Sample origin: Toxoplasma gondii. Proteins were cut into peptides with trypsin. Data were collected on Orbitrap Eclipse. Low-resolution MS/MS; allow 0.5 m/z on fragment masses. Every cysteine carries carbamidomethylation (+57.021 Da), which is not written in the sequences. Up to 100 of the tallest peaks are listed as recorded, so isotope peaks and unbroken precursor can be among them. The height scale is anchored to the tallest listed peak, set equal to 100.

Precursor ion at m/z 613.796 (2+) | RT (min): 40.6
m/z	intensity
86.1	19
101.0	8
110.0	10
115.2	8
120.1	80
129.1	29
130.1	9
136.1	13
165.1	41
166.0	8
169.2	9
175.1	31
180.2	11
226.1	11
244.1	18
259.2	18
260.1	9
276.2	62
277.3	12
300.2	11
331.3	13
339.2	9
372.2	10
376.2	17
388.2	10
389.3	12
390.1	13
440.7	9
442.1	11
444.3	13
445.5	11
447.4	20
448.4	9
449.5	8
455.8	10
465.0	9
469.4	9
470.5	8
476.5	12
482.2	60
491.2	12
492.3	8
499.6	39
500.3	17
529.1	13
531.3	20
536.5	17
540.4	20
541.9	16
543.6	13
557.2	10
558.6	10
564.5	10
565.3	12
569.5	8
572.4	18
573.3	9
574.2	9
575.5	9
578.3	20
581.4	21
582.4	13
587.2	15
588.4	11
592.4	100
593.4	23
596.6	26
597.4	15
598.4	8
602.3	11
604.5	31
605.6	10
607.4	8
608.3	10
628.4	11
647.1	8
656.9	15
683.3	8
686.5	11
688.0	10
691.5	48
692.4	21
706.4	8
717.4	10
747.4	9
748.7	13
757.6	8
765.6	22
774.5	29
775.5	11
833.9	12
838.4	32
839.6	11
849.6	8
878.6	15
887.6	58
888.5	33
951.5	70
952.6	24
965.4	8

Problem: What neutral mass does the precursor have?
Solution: 1225.577 Da, from (m/z − 1.00728) × 2.

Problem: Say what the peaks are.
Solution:
m/z 175.1: y1
m/z 376.2: y3
m/z 491.2: y4
m/z 592.4: y5
m/z 691.5: y6
m/z 838.4: y7
m/z 951.5: y8
m/z 276.2: b2
m/z 389.3: b3
m/z 536.5: b4
m/z 965.4: b8
m/z 259.2: b2-NH3
m/z 372.2: b3-NH3
m/z 607.4: a5
m/z 604.5: prec-H2O++
m/z 86.1: immonium L/I
m/z 593.4: y5 M+1
m/z 692.4: y6 M+1
m/z 839.6: y7 M+1
m/z 952.6: y8 M+1

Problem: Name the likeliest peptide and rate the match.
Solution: FQLM[+15.9949]VTDNSR (99%)

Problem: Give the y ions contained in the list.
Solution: y1, y3, y4, y5, y6, y7 and y8.

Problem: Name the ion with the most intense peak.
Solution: m/z 592.4: y5, the last 5 residues (TDNSR), charge 1+.